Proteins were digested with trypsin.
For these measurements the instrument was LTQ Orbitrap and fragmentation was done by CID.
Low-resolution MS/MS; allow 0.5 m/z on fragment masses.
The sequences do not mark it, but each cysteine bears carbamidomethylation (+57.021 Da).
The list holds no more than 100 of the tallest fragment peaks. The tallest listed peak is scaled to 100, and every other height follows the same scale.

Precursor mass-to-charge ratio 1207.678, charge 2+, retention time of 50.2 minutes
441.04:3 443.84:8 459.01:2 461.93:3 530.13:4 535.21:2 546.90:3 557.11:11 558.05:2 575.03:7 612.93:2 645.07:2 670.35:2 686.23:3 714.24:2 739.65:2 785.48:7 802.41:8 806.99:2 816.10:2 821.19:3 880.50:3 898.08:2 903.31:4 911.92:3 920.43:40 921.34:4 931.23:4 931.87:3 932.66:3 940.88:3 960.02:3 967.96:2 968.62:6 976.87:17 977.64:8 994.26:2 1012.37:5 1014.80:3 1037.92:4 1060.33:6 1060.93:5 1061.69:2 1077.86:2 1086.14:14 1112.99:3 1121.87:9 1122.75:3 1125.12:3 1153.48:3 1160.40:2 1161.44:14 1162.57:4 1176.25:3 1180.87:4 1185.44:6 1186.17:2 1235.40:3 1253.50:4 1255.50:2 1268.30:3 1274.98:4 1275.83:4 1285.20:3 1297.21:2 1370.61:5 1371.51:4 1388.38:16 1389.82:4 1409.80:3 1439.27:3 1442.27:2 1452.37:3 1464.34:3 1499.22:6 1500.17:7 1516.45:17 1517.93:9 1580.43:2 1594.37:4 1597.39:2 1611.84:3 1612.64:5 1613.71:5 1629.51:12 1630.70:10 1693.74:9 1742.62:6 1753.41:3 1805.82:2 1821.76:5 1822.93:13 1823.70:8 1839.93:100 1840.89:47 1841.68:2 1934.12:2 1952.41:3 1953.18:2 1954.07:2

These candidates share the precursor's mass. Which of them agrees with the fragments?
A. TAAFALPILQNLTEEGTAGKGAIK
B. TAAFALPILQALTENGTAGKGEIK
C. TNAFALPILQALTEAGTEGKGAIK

A, TAAFALPILQNLTEEGTAGKGAIK. The matched b and y ions number 24 for A, 18 for B and 8 for C.

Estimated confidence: 0.99
Fragment ions:
* 802.41 = y9
* 931.23 = y10
* 1060.33 = y11
* 1161.44 = y12
* 1388.38 = y14
* 1516.45 = y15
* 1629.51 = y16
* 1839.93 = y18
* 920.43 = y18++
* 976.87 = y19++
* 1086.14 = y21++
* 1121.87 = y22++
* 461.93 = b5
* 575.03 = b6
* 1253.50 = b12
* 1370.61 = y14-H2O
* 1821.76 = y18-H2O
* 1822.93 = y18-NH3
* 443.84 = b5-H2O
* 557.11 = b6-H2O
* 1235.40 = b12-H2O
* 558.05 = b6-H2O iso1
* 1162.57 = y12 iso1
* 1630.70 = y16 iso1
* 1840.89 = y18 iso1